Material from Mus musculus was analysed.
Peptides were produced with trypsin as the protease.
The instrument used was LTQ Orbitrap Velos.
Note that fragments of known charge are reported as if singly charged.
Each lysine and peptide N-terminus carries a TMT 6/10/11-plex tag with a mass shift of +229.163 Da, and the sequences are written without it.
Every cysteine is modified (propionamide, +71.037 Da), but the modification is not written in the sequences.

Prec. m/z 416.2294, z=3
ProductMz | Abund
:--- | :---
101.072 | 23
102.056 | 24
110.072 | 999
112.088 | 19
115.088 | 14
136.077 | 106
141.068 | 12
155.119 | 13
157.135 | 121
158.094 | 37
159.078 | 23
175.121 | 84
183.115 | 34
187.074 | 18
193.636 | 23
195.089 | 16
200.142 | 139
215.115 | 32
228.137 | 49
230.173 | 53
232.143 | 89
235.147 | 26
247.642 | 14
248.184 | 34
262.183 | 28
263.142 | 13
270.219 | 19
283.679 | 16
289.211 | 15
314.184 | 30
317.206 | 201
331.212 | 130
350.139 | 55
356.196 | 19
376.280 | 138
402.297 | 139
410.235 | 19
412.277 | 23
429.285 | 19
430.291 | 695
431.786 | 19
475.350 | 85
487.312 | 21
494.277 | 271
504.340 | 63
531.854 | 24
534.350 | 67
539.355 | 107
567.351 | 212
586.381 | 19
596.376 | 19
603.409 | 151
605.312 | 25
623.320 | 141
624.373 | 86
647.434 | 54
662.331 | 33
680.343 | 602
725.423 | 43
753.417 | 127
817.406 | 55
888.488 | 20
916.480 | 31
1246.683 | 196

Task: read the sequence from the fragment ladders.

Precursor (3+) at m/z 416.2294: neutral mass 1245.666 Da.

The y ions, taken from the C-terminus, build up from water plus a proton (19.018):
y1 175.121: +156.103 = R
y2 232.143: +57.022 = G
y3 331.212: +99.069 = V
y4 494.277: +163.065 = Y
y5 623.320: +129.043 = E
y6 680.343: +57.023 = G
y7 817.406: +137.063 = H
Subtract the last y ion from the whole peptide (MH+): 429.27 = tentatively L/I + S, or T + V, after taking off the terminal +229.16, order unknown

b series, reading in from the N-terminus, initial value a proton (1.007):
b1 317.206: +316.199 = S with the terminal +229.16
b2 430.291: +113.085 = L/I
b3 567.351: +137.060 = H
b4 624.373: +57.022 = G
b5 753.417: +129.044 = E
b6 916.480: +163.063 = Y
Remaining mass between the last b ion and MH+ - H2O: 312.18 = tentatively R + R

The match is the peptide SLHGEYVGR. Its calculated mass is 1245.667 Da. The mass differences alone cannot distinguish L from I.

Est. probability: 0.99
Fragment annotation: {"y1": 175.121, "y2": 232.143, "y3": 331.212, "y4": 494.277, "y4²⁺": 247.642, "y5": 623.320, "y6": 680.343, "y7": 817.406, "b1": 317.206, "b2": 430.291, "b3": 567.351, "b4": 624.373, "b5": 753.417, "b6": 916.480, "y1-NH3": 158.094, "y2-NH3": 215.115, "y3-NH3": 314.184, "y5-H2O": 605.312, "y6-H2O": 662.331, "b2-H2O": 412.277, "a1": 289.211, "a2": 402.297, "a3": 539.355, "a4": 596.376, "a5": 725.423, "a6": 888.488, "precursor-H2O³⁺": 410.235, "precursor": 1246.683, "int GE-CO": 159.078, "int GE": 187.074, "int HG": 195.089, "int YV-CO": 235.147, "int YV": 263.142, "int GEY": 350.139, "immonium E": 102.056, "immonium H": 110.072, "immonium R-NH3": 112.088, "immonium Y": 136.077, "intact tag": 230.173}